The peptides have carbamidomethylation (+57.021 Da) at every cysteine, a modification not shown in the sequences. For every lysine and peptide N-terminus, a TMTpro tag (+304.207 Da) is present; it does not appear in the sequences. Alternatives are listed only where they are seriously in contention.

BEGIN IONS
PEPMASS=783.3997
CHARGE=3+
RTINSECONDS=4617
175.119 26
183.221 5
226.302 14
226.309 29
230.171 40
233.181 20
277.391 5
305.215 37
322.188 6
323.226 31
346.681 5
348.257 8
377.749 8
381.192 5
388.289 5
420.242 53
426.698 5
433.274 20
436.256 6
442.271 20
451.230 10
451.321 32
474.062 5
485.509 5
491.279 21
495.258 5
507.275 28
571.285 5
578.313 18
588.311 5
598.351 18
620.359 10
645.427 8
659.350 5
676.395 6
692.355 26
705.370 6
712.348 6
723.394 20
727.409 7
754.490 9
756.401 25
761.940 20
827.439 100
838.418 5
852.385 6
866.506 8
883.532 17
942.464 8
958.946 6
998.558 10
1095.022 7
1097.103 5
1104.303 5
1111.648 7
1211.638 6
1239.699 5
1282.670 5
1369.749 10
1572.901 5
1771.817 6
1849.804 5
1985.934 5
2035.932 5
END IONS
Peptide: DASNCQEQLDEFRK
Est. probability: 99%
Other contenders: none found
Mods: only the fixed ones
Formula: C86[13C]14H160N24[15N]4O34S
Theoretical neutral mass: 2347.1724 Da
Error: +2.1 ppm
Intensity explained: 32%
Bonds covered: 11 of 13
Species: Rattus norvegicus
Precursor neutral mass: 2347.177 Da
Interpreted peaks: 420.242 (b1), 305.215 (intact tag), 451.321 (y1), 692.355 (b4), 491.279 (b2), 442.271 (y4++), 578.313 (b3), 883.532 (y4), 998.558 (y5), 620.359 (y7++), 754.490 (y3), 377.749 (y3++), 866.506 (y4-NH3), 1111.648 (y6), 852.385 (b5), 1239.699 (y7)

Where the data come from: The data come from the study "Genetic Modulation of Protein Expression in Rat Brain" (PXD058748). Sample source (organism): Rattus norvegicus. Conditions of this sample: material: whole brain. Protein cleavage by trypsin. Acquisition: HCD on Orbitrap Fusion.